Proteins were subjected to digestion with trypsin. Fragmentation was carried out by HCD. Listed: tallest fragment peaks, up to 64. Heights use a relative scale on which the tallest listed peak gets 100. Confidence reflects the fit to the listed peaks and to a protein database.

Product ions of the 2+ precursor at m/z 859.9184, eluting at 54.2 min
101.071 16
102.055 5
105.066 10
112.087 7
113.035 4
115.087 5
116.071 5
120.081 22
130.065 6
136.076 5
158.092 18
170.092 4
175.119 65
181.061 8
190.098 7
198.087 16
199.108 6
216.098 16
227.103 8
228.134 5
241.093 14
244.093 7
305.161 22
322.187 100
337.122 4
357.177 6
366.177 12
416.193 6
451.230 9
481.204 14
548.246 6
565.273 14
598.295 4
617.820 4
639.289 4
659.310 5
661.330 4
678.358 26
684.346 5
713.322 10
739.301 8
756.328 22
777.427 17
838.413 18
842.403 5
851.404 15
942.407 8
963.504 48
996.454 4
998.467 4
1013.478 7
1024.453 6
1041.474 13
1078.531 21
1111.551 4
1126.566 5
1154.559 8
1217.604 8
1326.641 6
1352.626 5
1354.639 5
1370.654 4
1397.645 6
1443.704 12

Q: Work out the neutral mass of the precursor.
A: 1717.822 Da. Working: subtract the proton mass 1.00728 from the m/z, then multiply by 2.

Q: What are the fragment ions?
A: y1 (175.119) | y2 (322.187) | y3 (451.230) | y4 (565.273) | y5 (678.358) | y6 (777.427) | y7 (963.504) | y8 (1078.531) | y9^2+ (617.820) | b6 (756.328) | b7 (942.407) | b8 (1041.474) | b9 (1154.559) | b11 (1397.645) | y1-17 (158.092) | y2-17 (305.161) | y4-17 (548.246) | y5-17 (661.330) | y9-17 (1217.604) | y11-17 (1443.704) | b2-18 (241.093) | b6-17 (739.301) | b8-17 (1024.453) | a8 (1013.478) | a9 (1126.566) | p-17^2+ (851.404) | internal PE-28 (199.108) | internal NE-28 (216.098) | internal PE (227.103) | internal LN (228.134) | internal NE (244.093) | internal LNE (357.177) | imm. Q (101.071) | imm. E (102.055) | imm. R-17 (112.087) | imm. F (120.081)

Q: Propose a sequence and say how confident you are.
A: (+43.01)-SQPERDWVLNEFR
Posterior probability: 0.99

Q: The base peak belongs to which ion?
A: m/z 322.187, ion y2, the last 2 residues (FR), charge 1+.

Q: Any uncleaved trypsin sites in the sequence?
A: Yes; the enzyme missed 1, after R5.

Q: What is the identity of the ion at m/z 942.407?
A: m/z: 942.407 | Ion: b7 | Description: the first 7 residues (SQPERDW), charge 1+

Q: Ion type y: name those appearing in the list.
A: y1, y2, y3, y4, y5, y6, y7, y8 and y9.